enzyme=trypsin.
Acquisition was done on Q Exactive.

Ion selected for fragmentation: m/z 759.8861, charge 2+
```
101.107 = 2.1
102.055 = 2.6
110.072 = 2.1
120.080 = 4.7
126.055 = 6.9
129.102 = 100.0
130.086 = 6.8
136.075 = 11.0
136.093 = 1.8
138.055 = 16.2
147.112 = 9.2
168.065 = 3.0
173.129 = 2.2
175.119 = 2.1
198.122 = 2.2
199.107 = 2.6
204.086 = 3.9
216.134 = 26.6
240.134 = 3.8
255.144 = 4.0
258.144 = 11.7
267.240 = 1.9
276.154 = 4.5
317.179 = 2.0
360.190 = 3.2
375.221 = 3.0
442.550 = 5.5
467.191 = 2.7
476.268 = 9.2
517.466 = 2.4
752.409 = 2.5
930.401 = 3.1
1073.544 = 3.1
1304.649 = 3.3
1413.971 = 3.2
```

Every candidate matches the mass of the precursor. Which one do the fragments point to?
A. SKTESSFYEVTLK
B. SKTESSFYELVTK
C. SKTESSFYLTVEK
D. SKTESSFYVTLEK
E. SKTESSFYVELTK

Pick C, SKTESSFYLTVEK.

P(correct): 99%
Peak labels:
101.107  immonium K
102.055  immonium E
120.080  immonium F
129.102  y1-H2O
130.086  y1-NH3
136.075  immonium Y
147.112  y1
198.122  b2-H2O
199.107  b2-NH3
216.134  b2
258.144  y2-H2O
276.154  y2
317.179  b3
375.221  y3
476.268  y4
752.409  y6
1073.544  y9